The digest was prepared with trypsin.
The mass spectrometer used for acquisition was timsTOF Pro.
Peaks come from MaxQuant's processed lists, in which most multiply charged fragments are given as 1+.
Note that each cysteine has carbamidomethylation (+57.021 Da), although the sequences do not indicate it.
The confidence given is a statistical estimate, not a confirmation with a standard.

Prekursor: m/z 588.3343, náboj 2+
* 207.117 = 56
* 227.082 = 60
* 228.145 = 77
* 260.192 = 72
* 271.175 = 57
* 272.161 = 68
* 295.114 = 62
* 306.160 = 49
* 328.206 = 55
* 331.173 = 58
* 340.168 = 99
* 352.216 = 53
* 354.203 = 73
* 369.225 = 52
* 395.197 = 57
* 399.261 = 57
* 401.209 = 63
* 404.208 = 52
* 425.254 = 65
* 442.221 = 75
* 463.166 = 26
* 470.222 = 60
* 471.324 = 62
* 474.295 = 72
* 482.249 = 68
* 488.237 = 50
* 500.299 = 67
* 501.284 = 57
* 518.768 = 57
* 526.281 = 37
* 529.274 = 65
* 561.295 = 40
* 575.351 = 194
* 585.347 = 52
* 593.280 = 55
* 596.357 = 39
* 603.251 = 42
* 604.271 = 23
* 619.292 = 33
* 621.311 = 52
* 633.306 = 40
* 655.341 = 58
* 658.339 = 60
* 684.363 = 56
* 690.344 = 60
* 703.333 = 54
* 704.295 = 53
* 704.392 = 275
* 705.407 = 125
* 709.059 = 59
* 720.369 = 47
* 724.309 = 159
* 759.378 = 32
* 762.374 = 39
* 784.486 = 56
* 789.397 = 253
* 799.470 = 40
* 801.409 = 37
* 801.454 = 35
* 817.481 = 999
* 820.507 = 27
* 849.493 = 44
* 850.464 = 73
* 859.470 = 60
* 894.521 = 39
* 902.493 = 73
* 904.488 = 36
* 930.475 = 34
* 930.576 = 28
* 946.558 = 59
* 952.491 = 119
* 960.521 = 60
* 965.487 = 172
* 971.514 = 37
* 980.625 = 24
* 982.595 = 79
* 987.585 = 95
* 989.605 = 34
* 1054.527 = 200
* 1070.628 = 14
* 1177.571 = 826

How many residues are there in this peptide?
Residues: 11.

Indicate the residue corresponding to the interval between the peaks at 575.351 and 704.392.
With a residue mass of 129.043, glutamate (E) matches the gap of 129.041.

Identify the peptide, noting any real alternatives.
1) STGILETVSIR (confidence 0.99)

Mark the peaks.
474.295 (y4+), 575.351 (y5+ +T), 704.392 (y6+ +E), 817.481 (y7+ +L), 930.576 (y8+ +I), 987.585 (y9+ +G), 271.175 (y2-NH3+), 799.470 (y7-H2O+), 1070.628 (y10-H2O+), 684.363 (b7-H2O+), 272.161 (TGI internal)

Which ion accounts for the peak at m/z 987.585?
It is y9+ at m/z 987.585: the last 9 residues (GILETVSIR), charge 1+.

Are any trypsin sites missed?
There are none.

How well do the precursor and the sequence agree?
Referenced to the computed m/z of 588.3352, the error is -1.4 ppm.